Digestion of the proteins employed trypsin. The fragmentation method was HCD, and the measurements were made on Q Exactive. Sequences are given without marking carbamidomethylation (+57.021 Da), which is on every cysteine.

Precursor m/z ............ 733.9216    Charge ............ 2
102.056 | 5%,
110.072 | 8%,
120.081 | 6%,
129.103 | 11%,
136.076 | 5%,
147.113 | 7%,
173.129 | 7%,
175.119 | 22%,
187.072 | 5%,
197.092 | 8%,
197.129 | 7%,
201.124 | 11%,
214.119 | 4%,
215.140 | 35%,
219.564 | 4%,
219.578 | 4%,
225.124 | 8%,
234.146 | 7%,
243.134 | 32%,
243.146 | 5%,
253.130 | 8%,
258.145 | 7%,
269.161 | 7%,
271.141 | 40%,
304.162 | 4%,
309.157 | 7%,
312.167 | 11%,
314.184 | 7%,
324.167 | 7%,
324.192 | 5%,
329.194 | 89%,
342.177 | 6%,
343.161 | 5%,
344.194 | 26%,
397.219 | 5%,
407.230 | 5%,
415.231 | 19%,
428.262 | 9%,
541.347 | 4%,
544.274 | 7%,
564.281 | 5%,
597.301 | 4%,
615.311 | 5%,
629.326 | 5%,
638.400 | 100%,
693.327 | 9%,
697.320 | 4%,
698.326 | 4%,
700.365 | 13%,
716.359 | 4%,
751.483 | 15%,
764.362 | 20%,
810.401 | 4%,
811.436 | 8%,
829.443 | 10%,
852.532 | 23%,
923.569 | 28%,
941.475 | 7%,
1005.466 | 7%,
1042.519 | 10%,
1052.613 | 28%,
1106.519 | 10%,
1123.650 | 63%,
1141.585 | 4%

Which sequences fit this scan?
TK(+114.04)AEATIPLVPGR
ID confidence: firm

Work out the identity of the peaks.
mz,ion
638.400,y6
329.194,y3
1123.650,y11
215.140,internal TI
923.569,y9
1052.613,y10
344.194,b2
852.532,y8
175.119,y1
415.231,b3
751.483,y7
312.167,y3-NH3
829.443,b7
428.262,y4
811.436,b7-H2O
314.184,internal K(+114.04)A
197.129,internal VP
544.274,b4
615.311,b5
102.056,imm E
397.219,b3-H2O
716.359,b6
541.347,y5
597.301,b5-H2O